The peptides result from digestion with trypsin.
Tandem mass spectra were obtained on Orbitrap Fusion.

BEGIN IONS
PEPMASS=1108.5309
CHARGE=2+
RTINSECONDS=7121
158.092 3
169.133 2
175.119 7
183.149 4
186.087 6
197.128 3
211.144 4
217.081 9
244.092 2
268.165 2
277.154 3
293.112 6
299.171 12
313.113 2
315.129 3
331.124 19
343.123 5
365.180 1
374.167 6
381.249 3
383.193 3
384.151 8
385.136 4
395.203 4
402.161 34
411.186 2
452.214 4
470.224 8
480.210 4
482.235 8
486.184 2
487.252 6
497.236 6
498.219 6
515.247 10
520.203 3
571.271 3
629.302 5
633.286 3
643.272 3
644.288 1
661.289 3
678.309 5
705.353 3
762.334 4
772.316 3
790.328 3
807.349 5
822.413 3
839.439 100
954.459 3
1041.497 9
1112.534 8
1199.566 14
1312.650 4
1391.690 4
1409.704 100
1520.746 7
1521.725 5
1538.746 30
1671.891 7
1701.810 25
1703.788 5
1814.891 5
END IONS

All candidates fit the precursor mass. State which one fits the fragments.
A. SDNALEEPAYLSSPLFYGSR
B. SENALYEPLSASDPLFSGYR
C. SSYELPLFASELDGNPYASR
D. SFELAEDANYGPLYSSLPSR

B, peptide SENALYEPLSASDPLFSGYR. b and y ions matched to peaks: 4 for A, 21 for B, 1 for C and 1 for D.

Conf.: very high
Fragment assignments:
158.092  y1-NH3
175.119  y1
183.149  internal PL-CO
186.087  internal NA
211.144  internal PL
217.081  b2
244.092  internal EN
277.154  internal LY
293.112  internal YE
299.171  internal NAL
313.113  b3-H2O
315.129  internal ENA
331.124  b3
374.167  a4
384.151  b4-H2O
385.136  b4-NH3
395.203  y3
402.161  b4
482.235  y4
487.252  a5
497.236  b5-H2O
498.219  b5-NH3
515.247  b5
571.271  internal PLSASD
629.302  y5
678.309  b6
705.353  y13^2+
790.328  b7-NH3
807.349  b7
822.413  y7-NH3
839.439  y7
954.459  y8
1041.497  y9
1112.534  y10
1199.566  y11
1312.650  y12
1391.690  y13-H2O
1409.704  y13
1520.746  y14-H2O
1521.725  y14-NH3
1538.746  y14
1701.810  y15
1814.891  y16